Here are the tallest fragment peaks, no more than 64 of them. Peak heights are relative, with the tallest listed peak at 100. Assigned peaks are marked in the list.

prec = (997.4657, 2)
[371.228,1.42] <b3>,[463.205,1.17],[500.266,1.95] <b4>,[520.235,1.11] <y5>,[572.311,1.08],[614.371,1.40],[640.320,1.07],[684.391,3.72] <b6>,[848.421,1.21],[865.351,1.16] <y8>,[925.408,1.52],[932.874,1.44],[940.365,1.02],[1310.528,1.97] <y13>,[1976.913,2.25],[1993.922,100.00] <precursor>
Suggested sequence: KLEEALSTEGAEDTGNSDK, 0.90
Formula: C80H132N22O37
Calculated monoisotopic mass: 1992.9124 Da
Error: +2.2 ppm
Backbone bonds with an ion: 5 of 18
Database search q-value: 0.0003
Species: Mus musculus
Order not shown by the fragments: K1-E3, A5-L6, S7-A11, E12-T14, G15-K19

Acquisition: Sampled organism(s): Mus musculus. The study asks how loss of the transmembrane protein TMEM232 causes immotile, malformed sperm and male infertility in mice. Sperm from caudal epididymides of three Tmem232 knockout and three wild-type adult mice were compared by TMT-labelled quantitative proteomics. Sample conditions: material: sperm from caudal epididymis; time: 8 weeks old; multiplexed genotypes: Tmem232 knockout and wild type. Proteolytic enzyme: trypsin. Acquisition instrument: timsTOF Pro. The peak lists were processed by MaxQuant, which moves fragments of known charge to their 1+ m/z.